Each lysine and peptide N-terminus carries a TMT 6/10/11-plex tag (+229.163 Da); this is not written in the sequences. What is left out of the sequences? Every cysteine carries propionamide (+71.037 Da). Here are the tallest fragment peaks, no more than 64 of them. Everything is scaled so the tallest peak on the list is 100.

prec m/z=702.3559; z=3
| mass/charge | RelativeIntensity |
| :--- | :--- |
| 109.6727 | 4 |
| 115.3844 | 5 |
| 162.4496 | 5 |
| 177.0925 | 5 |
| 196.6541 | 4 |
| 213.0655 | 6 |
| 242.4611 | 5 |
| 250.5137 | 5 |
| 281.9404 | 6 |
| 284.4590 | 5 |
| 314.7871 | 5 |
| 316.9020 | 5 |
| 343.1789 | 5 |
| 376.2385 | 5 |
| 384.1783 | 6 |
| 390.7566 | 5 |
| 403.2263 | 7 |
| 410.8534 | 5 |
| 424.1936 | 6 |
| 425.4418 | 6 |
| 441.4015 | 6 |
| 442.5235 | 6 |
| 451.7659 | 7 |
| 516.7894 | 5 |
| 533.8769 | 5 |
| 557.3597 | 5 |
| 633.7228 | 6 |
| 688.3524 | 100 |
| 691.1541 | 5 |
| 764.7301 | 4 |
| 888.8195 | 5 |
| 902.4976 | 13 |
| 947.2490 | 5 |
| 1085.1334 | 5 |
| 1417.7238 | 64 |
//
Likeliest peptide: GGGTADPPFCPHYEK
Match probability: 0.60
What each peak is:
- y4++, 403.2263
- b6, 688.3524
- y5, 902.4976
- y9, 1417.7238

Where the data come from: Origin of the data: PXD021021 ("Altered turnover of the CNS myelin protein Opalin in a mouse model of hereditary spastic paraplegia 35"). The sample was obtained from Mus musculus. Digestion: trypsin. Instrument | LTQ Orbitrap Velos. The peak lists were processed by MaxQuant, which moves fragments of known charge to their 1+ m/z.